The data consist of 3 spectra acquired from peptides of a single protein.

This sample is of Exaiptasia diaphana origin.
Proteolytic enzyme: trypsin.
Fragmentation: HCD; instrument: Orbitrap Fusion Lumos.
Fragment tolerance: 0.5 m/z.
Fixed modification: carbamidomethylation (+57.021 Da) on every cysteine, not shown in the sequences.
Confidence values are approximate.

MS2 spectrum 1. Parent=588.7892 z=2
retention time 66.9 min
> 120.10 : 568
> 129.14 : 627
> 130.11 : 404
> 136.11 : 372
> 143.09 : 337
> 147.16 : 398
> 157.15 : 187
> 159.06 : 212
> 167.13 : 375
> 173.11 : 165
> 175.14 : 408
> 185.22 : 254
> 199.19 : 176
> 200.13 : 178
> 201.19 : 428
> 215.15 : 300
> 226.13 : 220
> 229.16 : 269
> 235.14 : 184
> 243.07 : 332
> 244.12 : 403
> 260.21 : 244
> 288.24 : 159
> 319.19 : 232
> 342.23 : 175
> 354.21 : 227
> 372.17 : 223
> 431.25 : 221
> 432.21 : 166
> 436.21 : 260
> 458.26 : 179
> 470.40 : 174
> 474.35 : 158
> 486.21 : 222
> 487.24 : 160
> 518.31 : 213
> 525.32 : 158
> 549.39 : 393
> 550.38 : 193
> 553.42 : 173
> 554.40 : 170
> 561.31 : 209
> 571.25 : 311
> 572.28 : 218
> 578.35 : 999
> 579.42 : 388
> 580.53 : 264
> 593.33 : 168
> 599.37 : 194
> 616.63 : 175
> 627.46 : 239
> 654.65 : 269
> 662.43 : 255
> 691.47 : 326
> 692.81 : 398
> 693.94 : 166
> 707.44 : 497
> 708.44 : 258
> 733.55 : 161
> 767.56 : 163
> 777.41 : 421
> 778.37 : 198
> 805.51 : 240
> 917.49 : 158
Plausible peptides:
#1 [-17.0265]-QMENIGNFLK - 99%
Marked peaks: 578.35 -> y5+ | 129.14 -> y1-H2O+ | 120.10 -> Imm-F | 147.16 -> y1+ | 579.42 -> y5+ isotope | 243.07 -> b2+ | 691.47 -> y6+ | 215.15 -> a2+ | 260.21 -> y2+ | 805.51 -> y7+ | 354.21 -> b3-H2O+ | 372.17 -> b3+ | 486.21 -> b4+ | 226.13 -> b2-NH3+ | 561.31 -> y5-NH3+ | 599.37 -> b5+ | 458.26 -> a4+ | 917.49 -> b8+

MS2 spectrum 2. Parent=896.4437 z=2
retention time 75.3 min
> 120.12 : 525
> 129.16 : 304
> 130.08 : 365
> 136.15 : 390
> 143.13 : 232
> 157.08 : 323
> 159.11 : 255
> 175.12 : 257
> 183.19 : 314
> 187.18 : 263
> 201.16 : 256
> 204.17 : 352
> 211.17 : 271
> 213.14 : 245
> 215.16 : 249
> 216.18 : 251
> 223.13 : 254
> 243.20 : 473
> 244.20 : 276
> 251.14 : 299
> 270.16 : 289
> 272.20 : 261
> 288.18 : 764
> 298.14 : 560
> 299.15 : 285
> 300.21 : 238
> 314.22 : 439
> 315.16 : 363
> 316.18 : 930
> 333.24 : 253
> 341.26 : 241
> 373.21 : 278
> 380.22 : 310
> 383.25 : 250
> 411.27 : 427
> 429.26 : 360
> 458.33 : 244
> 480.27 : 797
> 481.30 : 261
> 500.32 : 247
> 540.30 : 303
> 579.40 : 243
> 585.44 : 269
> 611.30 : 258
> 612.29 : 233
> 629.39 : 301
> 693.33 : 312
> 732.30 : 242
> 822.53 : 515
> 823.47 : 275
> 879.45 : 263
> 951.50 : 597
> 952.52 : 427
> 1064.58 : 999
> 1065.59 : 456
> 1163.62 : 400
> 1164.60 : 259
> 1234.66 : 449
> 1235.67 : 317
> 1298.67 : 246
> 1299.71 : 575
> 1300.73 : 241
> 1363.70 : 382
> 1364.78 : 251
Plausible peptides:
#1 EWIEAVLEENVFEGK - 99%
Marked peaks: 1064.58 -> y9+ | 316.18 -> b2+ | 480.27 -> y4+ | 288.18 -> a2+ | 951.50 -> y8+ | 298.14 -> b2-H2O+ | 120.12 -> Imm-F | 822.53 -> y7+ | 1065.59 -> y9+ isotope | 1234.66 -> y11+ | 411.27 -> b3-H2O+ | 952.52 -> y8+ isotope | 1163.62 -> y10+ | 1363.70 -> y12+ | 429.26 -> b3+ | 204.17 -> y2+ | 1235.67 -> y11+ isotope | 693.33 -> y6+ | 129.16 -> y1-H2O+ | 540.30 -> b4-H2O+ | 629.39 -> b5+ | 187.18 -> y2-NH3+ | 481.30 -> y4+ isotope | 1164.60 -> y10+ isotope | 611.30 -> b5-H2O+ | 159.11 -> Imm-W | 333.24 -> y3+ | 1364.78 -> y12+ isotope | 579.40 -> y5+

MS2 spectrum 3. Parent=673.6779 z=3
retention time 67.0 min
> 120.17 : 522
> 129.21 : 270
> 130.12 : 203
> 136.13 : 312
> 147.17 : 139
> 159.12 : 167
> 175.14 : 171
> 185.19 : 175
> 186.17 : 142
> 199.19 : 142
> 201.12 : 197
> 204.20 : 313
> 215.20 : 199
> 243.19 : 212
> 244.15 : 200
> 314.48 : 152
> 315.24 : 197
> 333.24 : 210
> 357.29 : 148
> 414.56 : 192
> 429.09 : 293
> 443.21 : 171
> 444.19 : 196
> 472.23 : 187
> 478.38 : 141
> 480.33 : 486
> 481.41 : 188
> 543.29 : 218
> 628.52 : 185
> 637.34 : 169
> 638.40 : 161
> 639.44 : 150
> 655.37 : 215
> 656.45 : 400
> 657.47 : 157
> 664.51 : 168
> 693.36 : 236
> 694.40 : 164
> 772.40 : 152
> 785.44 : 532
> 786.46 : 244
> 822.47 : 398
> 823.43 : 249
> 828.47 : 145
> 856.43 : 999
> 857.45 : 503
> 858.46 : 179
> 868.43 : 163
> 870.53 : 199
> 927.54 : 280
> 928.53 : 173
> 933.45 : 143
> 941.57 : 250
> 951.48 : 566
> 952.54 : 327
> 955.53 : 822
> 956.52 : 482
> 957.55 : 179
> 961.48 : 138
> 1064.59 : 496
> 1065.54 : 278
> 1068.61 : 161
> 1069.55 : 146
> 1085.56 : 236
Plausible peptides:
#1 AREWIEAVLEENVFEGK - 99%
Marked peaks: 856.43 -> b7+ | 955.53 -> b8+ | 951.48 -> y8+ | 785.44 -> b6+ | 120.17 -> Imm-F | 857.45 -> b7+ isotope | 1064.59 -> y9+ | 480.33 -> y4+ | 956.52 -> b8+ isotope | 656.45 -> b5+ | 822.47 -> y7+ | 952.54 -> y8+ isotope | 204.20 -> y2+ | 1065.54 -> y9+ isotope | 823.43 -> y7+ isotope | 786.46 -> b6+ isotope | 693.36 -> y6+ | 543.29 -> b4+ | 333.24 -> y3+ | 315.24 -> y3-H2O+ | 481.41 -> y4+ isotope | 159.12 -> Imm-W | 1068.61 -> b9+ | 657.47 -> b5+ isotope | 357.29 -> b3+ | 828.47 -> a7+ | 933.45 -> y8-H2O+ | 478.38 -> b8++ | 147.17 -> y1+

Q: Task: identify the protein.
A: Calponin-homology (CH) domain-containing protein (A0A913WXR1).

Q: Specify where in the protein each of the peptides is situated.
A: AREWIEAVLEENVFEGK (30-46), EWIEAVLEENVFEGK (32-46), QMENIGNFLK (84-93).

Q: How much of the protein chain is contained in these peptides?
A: 27 of its 167 residues (16%).